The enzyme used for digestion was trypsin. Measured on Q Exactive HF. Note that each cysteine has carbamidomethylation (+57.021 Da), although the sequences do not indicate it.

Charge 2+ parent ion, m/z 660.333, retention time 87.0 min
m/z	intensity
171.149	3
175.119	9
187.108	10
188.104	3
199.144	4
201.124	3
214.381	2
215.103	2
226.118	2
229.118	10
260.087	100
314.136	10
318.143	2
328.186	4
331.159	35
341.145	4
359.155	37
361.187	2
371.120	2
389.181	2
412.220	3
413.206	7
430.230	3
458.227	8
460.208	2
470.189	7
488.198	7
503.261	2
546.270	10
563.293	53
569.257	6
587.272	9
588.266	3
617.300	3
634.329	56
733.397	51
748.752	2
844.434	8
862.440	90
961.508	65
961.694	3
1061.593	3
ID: unknown